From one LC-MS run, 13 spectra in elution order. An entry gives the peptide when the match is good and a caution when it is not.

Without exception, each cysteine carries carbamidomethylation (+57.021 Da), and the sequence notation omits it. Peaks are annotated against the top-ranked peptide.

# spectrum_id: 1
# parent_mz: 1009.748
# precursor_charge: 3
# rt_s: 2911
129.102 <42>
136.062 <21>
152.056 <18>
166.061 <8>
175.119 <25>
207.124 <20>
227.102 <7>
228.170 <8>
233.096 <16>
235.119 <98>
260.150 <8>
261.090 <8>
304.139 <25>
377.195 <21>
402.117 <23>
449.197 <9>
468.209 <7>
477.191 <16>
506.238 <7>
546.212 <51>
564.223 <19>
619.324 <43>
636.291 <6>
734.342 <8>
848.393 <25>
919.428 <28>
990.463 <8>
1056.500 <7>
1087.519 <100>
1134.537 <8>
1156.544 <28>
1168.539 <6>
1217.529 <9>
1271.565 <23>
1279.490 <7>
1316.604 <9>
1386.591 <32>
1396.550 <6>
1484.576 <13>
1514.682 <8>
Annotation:
175.119	y1
207.124	internal-PH-CO
227.102	internal-PE
228.170	internal-VK
233.096	a2
235.119	internal-PH
261.090	b2
377.195	y3
402.117	internal-PHS[Phospho]
468.209	internal-PSGPE
477.191	b4-H2O
506.238	y4
564.223	b5-H3PO4
619.324	y5
636.291	y12-H3PO4²⁺
734.342	y6
848.393	y7
919.428	y8
990.463	y9
1087.519	y10
1156.544	y11-H3PO4
1217.529	b12-H3PO4
1271.565	y12-H3PO4
1316.604	b13-H3PO4
1386.591	y13-H3PO4
1396.550	b13-H2O
1484.576	y13
1514.682	y14-H3PO4
Sequence: EMPHS[Phospho]PSGPESVVKDDS[Phospho]PAANDLEMAR with an M+1 precursor (confidence 0.80) / EMPHSPS[Phospho]GPESVVKDDS[Phospho]PAANDLEMAR with an M+1 precursor (confidence 0.10) / EMPHSPSGPES[Phospho]VVKDDS[Phospho]PAANDLEMAR with an M+1 precursor (confidence 0.10)
Organism: Mus musculus

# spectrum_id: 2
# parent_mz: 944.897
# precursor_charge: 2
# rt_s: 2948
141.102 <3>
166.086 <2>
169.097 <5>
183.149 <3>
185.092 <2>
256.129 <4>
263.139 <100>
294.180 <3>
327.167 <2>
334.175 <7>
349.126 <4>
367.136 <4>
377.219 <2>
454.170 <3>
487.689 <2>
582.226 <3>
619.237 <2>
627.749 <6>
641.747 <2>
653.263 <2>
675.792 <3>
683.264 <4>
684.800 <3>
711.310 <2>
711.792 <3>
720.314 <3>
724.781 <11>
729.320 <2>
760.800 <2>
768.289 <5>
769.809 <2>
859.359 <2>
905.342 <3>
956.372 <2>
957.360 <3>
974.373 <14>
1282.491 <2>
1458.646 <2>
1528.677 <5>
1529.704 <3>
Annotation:
141.102	internal-AP-CO
166.086	y1
169.097	internal-AP
263.139	y2
334.175	y3
349.126	b3-H2O
367.136	b3
454.170	b4
487.689	b9-H3PO4²⁺
582.226	b5
641.747	b11²⁺
653.263	b6
683.264	b12-H2O²⁺
729.320	b14-H3PO4²⁺
768.289	b7
905.342	b8
974.373	b9-H3PO4
1282.491	b11
1528.677	b15-H3PO4
Sequence: DNHSQADHS[Phospho]PLTTAAPF (confidence 0.99)
Mods: phosphorylation on S9 | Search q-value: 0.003

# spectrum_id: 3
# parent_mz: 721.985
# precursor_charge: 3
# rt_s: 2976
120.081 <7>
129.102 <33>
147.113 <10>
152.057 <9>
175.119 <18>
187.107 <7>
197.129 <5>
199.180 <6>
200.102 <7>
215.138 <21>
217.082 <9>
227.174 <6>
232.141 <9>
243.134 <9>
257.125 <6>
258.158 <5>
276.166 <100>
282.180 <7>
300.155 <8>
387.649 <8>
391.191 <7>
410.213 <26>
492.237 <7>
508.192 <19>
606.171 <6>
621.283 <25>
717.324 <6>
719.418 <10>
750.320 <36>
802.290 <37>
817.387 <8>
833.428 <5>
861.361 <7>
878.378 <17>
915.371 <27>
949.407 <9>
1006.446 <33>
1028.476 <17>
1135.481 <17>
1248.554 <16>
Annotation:
175.119	y1
197.129	internal-PV
199.180	internal-IL-CO
200.102	internal-AQ
215.138	internal-LE-CO
217.082	internal-TD
227.174	internal-IL
243.134	internal-LE
257.125	internal-GAQ
258.158	b2
276.166	y2
300.155	internal-LEG
391.191	y3
492.237	y4
508.192	b4-H3PO4
606.171	b4
621.283	y5
750.320	y6
802.290	b6
817.387	b7-H3PO4
861.361	y7-NH3
878.378	y7
915.371	b7
949.407	y8
1006.446	y9
1028.476	b8
1135.481	y10
1248.554	y11
Sequence: RTS[Phospho]T[Phospho]PVILEGAQEETDTR with an M+1 precursor (confidence 0.70) / RT[Phospho]ST[Phospho]PVILEGAQEETDTR with an M+1 precursor (confidence 0.15) / RT[Phospho]S[Phospho]TPVILEGAQEETDTR with an M+1 precursor (confidence 0.10)
Organism: Mus musculus

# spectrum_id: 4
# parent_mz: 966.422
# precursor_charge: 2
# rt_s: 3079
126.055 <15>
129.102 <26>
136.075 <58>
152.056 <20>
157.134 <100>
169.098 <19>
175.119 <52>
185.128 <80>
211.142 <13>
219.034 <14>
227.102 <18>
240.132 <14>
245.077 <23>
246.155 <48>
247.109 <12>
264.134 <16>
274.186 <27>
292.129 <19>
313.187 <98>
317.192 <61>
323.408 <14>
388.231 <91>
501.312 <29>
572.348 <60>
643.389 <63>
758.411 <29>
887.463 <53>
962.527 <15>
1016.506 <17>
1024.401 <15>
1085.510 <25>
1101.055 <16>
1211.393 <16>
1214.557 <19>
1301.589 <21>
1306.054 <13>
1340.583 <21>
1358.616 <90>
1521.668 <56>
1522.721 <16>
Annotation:
136.075	imm Y
157.134	a2
175.119	y1
185.128	b2
245.077	internal-ED
246.155	y2
264.134	internal-QY-CO
292.129	internal-QY
313.187	b3
317.192	y3
388.231	y4
501.312	y5
572.348	y6
643.389	y7
758.411	y8
887.463	y9
1016.506	y10
1085.510	y11-H3PO4
1214.557	y12-H3PO4
1301.589	y13-H3PO4
1358.616	y14-H3PO4
1521.668	y15-H3PO4
Sequence: ALQYGSES[Phospho]EEDAALAAAR (confidence 0.95)
Mods: phosphorylation on S8 | Organism: Mus musculus

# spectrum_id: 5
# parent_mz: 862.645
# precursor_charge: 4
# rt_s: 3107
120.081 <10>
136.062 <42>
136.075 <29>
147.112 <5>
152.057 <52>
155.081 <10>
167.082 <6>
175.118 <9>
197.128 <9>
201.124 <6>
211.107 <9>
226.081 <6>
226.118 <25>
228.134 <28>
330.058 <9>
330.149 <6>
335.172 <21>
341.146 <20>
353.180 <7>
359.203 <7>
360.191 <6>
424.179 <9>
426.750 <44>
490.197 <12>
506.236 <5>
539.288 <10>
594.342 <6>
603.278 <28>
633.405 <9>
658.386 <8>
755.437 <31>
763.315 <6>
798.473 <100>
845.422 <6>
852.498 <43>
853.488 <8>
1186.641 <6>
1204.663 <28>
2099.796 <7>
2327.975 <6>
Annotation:
136.075	imm Y
175.118	y1
228.134	y4-NH3²⁺
341.146	internal-PQD
353.180	internal-PGPT
359.203	y3
426.750	y8²⁺
658.386	y6
755.437	y7
852.498	y8
1204.663	y12
Sequence: TS[Phospho]SDSALHTSVM[Oxidation]NPNPQDTYPGPTPPSVLPSR with an M+1 precursor (confidence 0.10) / TSS[Phospho]DSALHTSVM[Oxidation]NPNPQDTYPGPTPPSVLPSR with an M+1 precursor (confidence 0.10) / TSSDS[Phospho]ALHTSVM[Oxidation]NPNPQDTYPGPTPPSVLPSR with an M+1 precursor (confidence 0.10) / TSSDSALHTS[Phospho]VM[Oxidation]NPNPQDTYPGPTPPSVLPSR with an M+1 precursor (confidence 0.10) / something else (confidence 0.60)

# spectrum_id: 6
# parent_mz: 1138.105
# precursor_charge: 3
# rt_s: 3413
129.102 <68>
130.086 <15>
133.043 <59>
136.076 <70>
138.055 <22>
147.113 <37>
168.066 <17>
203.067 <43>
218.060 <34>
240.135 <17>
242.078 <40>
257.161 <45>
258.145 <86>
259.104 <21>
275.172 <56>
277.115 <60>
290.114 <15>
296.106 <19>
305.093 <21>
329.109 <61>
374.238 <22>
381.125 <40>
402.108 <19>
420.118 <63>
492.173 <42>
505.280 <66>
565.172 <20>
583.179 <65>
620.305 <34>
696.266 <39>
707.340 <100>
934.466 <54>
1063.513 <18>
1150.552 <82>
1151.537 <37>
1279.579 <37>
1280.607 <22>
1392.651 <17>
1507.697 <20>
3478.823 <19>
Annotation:
129.102	y1-H2O
130.086	y1-NH3
133.043	imm C(cam)
136.076	imm Y
147.113	y1
203.067	b2
218.060	internal-GC
242.078	b3-H2O
257.161	y2-H2O
258.145	y2-NH3
275.172	y2
305.093	internal-SGC
374.238	y3
381.125	internal-GCY
402.108	b4-H2O
420.118	b4
505.280	y4
565.172	b5-H2O
583.179	b5
620.305	y5
696.266	b6
707.340	y6
934.466	y8
1063.513	y9
1150.552	y10
1279.579	y11
1392.651	y12
1507.697	y13
Sequence: DSGCYISS[Phospho]ENS[Phospho]DNGKEDLESENLSDMVQK with an M+2 precursor (confidence 0.60) / DSGCYIS[Phospho]SENS[Phospho]DNGKEDLESENLSDMVQK with an M+2 precursor (confidence 0.20) / DSGCYIS[Phospho]S[Phospho]ENSDNGKEDLESENLSDMVQK with an M+2 precursor (confidence 0.15)

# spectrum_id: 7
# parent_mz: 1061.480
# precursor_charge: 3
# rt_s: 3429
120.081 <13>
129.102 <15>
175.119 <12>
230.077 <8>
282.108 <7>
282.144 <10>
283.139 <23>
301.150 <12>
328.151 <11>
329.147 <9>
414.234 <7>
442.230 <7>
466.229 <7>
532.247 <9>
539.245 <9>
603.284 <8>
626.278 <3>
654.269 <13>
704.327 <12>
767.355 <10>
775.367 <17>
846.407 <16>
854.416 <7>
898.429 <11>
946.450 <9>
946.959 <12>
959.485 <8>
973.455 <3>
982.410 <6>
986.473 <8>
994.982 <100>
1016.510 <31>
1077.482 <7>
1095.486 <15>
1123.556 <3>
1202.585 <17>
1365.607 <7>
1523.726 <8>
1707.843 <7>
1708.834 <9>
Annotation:
175.119	y1
230.077	b3
282.144	internal-PPS
301.150	a4
329.147	b4
414.234	a5
442.230	b5
466.229	internal-PPSPS
532.247	y6
539.245	b6-H2O
603.284	y7
626.278	b7-H3PO4
704.327	y8
775.367	y9
846.407	y10
854.416	y18²⁺
946.450	y20²⁺
946.959	y20²⁺ 13C
959.485	y11
982.410	b11-H3PO4
986.473	y21-NH3²⁺
994.982	y21²⁺
1016.510	y12
1095.486	b12-H3PO4
1123.556	y24²⁺
1202.585	y13
1523.726	y16
1707.843	y18
1708.834	y18 13C
Sequence: GDGVLDS[Phospho]PDSGLPPSPSPSHWGLAATAGGGGER with an M+1 precursor (confidence 0.80) / GDGVLDSPDS[Phospho]GLPPSPSPSHWGLAATAGGGGER with an M+1 precursor (confidence 0.20)
Organism: Mus musculus

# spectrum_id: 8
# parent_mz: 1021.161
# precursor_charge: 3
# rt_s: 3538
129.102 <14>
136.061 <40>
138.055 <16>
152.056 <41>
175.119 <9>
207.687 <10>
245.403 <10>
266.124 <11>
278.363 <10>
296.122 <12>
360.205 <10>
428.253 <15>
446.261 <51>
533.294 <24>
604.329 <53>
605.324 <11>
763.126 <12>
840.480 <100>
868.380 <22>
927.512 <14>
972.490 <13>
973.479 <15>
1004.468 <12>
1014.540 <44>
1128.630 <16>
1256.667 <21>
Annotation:
129.102	y1-H2O
266.124	b2
428.253	y4-H2O
446.261	y4
533.294	y5
604.329	b5-H3PO4
840.480	y8
868.380	b7-H3PO4
927.512	y9
1014.540	y10
1256.667	y12
Sequence: HQVRT[Phospho]PS[Phospho]PLALEDTVELSSPPLSPTTK with an M+1 precursor (confidence 0.85) / something else (confidence 0.15)
Mods: phosphorylation on T5 and phosphorylation on S7 | Organism: Mus musculus

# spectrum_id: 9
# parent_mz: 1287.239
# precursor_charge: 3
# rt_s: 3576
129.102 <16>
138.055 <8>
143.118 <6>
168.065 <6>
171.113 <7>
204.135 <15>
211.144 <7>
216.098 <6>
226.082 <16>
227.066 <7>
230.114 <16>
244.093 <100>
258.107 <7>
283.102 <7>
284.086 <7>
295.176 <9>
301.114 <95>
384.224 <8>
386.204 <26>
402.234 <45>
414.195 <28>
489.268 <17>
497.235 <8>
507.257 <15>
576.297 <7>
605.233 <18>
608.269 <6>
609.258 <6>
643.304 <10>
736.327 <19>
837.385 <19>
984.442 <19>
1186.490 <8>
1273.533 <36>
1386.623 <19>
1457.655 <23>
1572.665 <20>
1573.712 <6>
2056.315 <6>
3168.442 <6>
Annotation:
129.102	y1-H2O
143.118	internal-GI-CO
171.113	internal-GI
204.135	y2
211.144	internal-PL
216.098	a2
226.082	b2-H2O
227.066	b2-NH3
230.114	internal-TQ
244.093	b2
283.102	b3-H2O
284.086	b3-NH3
301.114	b3
384.224	y4-H2O
386.204	a4
402.234	y4
414.195	b4
489.268	y5
497.235	b5-H2O
576.297	y6
605.233	internal-PDS[Phospho]PK
643.304	b6
736.327	y7
837.385	y8
984.442	y9
1186.490	y11
1273.533	y12
1386.623	y13
1457.655	b13
1572.665	y15
Sequence: NEGITQPLPDS[Phospho]PKPM[Oxidation]GTDQAIDALSSDFTCSSPTGK with an M+1 precursor (confidence 0.80) / NEGITQPLPDSPKPM[Oxidation]GT[Phospho]DQAIDALSSDFTCSSPTGK with an M+1 precursor (confidence 0.10) / something else (confidence 0.10)
Organism: Mus musculus

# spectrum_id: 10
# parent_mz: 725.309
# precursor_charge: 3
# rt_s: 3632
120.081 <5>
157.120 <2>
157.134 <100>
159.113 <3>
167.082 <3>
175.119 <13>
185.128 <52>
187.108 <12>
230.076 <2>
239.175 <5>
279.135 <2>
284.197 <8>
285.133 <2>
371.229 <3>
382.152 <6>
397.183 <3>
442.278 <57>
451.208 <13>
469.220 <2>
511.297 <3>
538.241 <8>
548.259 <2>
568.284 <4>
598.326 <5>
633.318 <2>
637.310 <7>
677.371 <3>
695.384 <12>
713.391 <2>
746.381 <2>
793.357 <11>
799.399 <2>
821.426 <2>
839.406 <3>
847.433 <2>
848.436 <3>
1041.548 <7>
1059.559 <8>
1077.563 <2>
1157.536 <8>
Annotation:
120.081	imm F
157.134	a2
159.113	internal-VS-CO
175.119	y1
185.128	b2
187.108	internal-VS
284.197	b3
285.133	internal-FH
371.229	b4
397.183	y7²⁺
442.278	y4
469.220	internal-SPFH
511.297	y5-H3PO4
548.259	b10-H2O²⁺
598.326	y6-H3PO4
695.384	y7-H3PO4
793.357	y7
821.426	b8-H3PO4
1157.536	y11-H3PO4
Sequence: AIVSPFHS[Phospho]PPST[Phospho]PSS[Phospho]PGIR (confidence 0.40) / AIVSPFHS[Phospho]PPS[Phospho]TPSS[Phospho]PGIR (confidence 0.25) / AIVS[Phospho]PFHS[Phospho]PPSTPSS[Phospho]PGIR (confidence 0.10) / AIVS[Phospho]PFHSPPST[Phospho]PSS[Phospho]PGIR (confidence 0.05) / something else (confidence 0.20)
Organism: Mus musculus

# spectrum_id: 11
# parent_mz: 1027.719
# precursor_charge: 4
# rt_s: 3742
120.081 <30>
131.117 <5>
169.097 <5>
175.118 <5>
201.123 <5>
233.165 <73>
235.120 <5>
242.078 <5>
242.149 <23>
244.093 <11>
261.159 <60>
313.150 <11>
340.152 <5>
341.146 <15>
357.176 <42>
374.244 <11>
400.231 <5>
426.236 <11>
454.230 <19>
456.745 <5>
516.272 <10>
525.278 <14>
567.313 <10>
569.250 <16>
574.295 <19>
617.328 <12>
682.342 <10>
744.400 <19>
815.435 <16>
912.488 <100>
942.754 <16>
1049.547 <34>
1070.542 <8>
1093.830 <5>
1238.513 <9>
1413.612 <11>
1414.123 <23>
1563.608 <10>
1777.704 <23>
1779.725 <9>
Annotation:
120.081	imm F
169.097	internal-PA
175.118	y1
233.165	a2
235.120	internal-HP
242.149	internal-LQ
244.093	internal-QD
261.159	b2
313.150	internal-SPQ
357.176	internal-LQD
374.244	b3
400.231	y3
426.236	internal-PAAVS
456.745	y9²⁺
516.272	y10-H2O²⁺
525.278	y10²⁺
574.295	y5
617.328	b5
744.400	y7
815.435	y8
912.488	y9
942.754	y25³⁺
1049.547	y10
1070.542	b10-H3PO4
1413.612	y25²⁺
1414.123	y25²⁺ 13C
Sequence: FILQDLGS[Phospho]DVIPEDDEERGELYDDVDHPAAVSSPQR with an M+1 precursor (confidence 0.80) / FILQDLGSDVIPEDDEERGELY[Phospho]DDVDHPAAVSSPQR with an M+1 precursor (confidence 0.05)
Organism: Mus musculus

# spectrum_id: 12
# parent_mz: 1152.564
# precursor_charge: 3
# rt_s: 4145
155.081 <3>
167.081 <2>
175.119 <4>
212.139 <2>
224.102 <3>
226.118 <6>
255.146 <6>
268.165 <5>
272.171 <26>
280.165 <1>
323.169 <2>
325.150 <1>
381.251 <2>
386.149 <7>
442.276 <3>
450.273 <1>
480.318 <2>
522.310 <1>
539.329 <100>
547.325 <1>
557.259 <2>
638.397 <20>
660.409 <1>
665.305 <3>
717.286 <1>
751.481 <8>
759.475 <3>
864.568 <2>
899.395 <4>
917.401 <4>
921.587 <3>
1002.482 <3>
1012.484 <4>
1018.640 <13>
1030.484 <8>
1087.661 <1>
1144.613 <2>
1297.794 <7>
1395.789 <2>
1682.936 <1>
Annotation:
155.081	internal-PG
175.119	y1
226.118	internal-PQ
255.146	y2-NH3
268.165	b3
272.171	y2
381.251	internal-PGLI
386.149	internal-PQC
442.276	y4
480.318	internal-PGLIV
539.329	y5
557.259	internal-PGSVSE
638.397	y6
751.481	y7
864.568	y8
899.395	b9-H2O
917.401	b9
921.587	y9
1012.484	b10-H2O
1018.640	y10
1030.484	b10
1087.661	y11-H3PO4
1297.794	y13-H3PO4
1682.936	y16-H3PO4
Sequence: LPGSVSECSLPSASAGSSPQCPLS[Phospho]PGLIVPGIPR with an M+1 precursor (confidence 0.90)
Mods: phosphorylation on S24 | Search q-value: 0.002 | Organism: Mus musculus

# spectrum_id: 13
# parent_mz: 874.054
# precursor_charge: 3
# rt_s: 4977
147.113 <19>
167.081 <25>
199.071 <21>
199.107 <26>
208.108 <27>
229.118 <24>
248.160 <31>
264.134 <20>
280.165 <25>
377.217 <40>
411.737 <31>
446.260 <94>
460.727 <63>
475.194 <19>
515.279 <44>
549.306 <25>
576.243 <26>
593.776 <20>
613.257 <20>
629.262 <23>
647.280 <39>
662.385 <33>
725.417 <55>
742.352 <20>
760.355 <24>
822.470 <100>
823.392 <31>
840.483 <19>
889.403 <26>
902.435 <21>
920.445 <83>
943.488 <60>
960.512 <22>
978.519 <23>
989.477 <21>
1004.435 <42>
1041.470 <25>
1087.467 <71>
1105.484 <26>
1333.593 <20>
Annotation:
147.113	y1
199.107	b2
229.118	internal-VE
248.160	y2
411.737	y8-H3PO4²⁺
446.260	y4
460.727	y8²⁺
475.194	internal-PS[Phospho]PL
515.279	y5-H3PO4
549.306	b6-H3PO4
576.243	b5
613.257	y5
629.262	b6-H2O
647.280	b6
662.385	b7-H3PO4
725.417	y7-H3PO4
742.352	b7-H2O
760.355	b7
822.470	y8-H3PO4
823.392	y7
889.403	b8
902.435	y8-H2O
920.445	y8
989.477	y9-H3PO4
1004.435	b9
1105.484	b10
1333.593	b12
Sequence: TPS[Phospho]PLALEDTVELSS[Phospho]PPLS[Phospho]PTTK (confidence 0.75) / TPS[Phospho]PLALEDTVELS[Phospho]SPPLS[Phospho]PTTK (confidence 0.10) / T[Phospho]PSPLALEDTVELSS[Phospho]PPLS[Phospho]PTTK (confidence 0.05)
Organism: Mus musculus

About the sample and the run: Source species: Mus musculus. The study tests whether the sulforaphane complex SFX-01 inhibits hyperactive Shp2 in a Ptpn11 D61G mouse model of Noonan syndrome. For phosphoproteomics, CD11b+ myeloid bone marrow cells from wild-type or Ptpn11 D61G heterozygous mice were treated with PBS or 10 µM SFX-01 for 2 h, and their phosphopeptides were profiled. CD11b+ bone marrow cells lysed in 8 M urea with phosphatase inhibitors; 110 µg protein trypsin-digested; desalting and TiO2 phosphopeptide enrichment on AssayMAP Bravo; nanoLC (60 min gradient) on Q Exactive Plus, data-dependent top15. The sample: material: CD11b+ myeloid bone marrow cells; genotype: Ptpn11 D61G heterozygous; time: 2 h; medium: serum-free medium; extract: TiO2-enriched phosphopeptides. Protease used: trypsin.